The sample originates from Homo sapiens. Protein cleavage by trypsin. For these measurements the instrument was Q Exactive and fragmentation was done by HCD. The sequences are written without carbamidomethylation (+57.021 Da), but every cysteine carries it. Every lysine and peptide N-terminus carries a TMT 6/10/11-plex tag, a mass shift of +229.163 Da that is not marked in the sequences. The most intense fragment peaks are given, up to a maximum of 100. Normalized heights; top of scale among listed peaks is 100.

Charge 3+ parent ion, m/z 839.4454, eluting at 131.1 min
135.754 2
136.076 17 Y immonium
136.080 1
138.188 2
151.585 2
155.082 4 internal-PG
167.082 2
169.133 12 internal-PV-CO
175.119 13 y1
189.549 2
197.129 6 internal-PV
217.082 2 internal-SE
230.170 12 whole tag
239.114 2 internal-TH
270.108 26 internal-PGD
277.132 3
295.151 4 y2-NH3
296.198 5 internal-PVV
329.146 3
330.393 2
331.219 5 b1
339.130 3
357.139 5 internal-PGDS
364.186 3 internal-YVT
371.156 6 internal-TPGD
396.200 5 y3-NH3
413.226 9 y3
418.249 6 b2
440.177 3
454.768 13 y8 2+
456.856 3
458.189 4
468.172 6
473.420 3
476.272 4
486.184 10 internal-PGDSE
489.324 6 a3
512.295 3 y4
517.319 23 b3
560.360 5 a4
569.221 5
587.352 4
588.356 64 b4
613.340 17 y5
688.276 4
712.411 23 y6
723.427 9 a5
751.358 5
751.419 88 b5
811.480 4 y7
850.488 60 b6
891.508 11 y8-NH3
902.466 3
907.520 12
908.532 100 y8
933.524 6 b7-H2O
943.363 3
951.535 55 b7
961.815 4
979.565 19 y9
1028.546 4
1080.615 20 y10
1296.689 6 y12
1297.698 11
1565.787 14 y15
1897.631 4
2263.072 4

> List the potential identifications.
TSVAYVTPGDSETAPVVTVTHR
Confidence in the match: 0.99

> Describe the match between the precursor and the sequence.
By calculation the m/z is 839.4447, which means an error of +0.9 ppm.

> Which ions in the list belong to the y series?
y1, y3, y4, y5, y6, y7, y8, y9, y10, y12 and y15.

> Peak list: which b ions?
b1, b2, b3, b4, b5, b6 and b7.

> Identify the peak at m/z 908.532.
At m/z 908.532 the ion is y8, which denotes the last 8 residues (PVVTVTHR), charge 1+.